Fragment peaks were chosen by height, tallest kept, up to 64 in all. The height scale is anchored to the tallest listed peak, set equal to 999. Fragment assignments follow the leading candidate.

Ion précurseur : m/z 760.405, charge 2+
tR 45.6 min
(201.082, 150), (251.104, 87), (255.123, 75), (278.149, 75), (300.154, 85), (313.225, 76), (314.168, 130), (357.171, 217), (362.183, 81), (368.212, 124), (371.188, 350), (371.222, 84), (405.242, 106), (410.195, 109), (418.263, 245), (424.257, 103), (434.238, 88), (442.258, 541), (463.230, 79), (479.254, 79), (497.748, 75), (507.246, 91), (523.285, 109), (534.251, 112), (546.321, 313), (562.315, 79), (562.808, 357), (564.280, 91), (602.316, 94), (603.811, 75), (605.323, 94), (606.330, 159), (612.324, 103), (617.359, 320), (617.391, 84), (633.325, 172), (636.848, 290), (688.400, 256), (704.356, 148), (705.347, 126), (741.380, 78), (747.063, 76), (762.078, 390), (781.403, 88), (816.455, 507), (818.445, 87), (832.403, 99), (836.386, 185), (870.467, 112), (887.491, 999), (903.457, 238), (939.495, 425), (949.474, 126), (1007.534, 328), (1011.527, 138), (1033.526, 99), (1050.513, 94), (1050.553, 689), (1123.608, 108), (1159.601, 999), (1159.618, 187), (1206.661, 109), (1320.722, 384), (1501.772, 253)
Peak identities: int. ELG at 300.15, b3 at 314.17, b4 at 371.19, y4 at 418.26, y5 at 546.32, a6 at 605.32, y6 at 617.36, b6 at 633.33, y7 at 688.40, b7 at 704.36, y8 at 816.46, b8 at 832.40, y9-NH3 at 870.47, y9 at 887.49, b9 at 903.46, y10-NH3 at 1033.53, y10 at 1050.55, y12 at 1206.66
Proposed peptides:
  AELGVYAQAAQASLK (confident, 99%)
Cleavages seen: 9 of 14
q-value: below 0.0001
Neutral mass: 1518.795 Da
Order not shown by the fragments: A1-L3, A12-K15

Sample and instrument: enzyme=trypsin.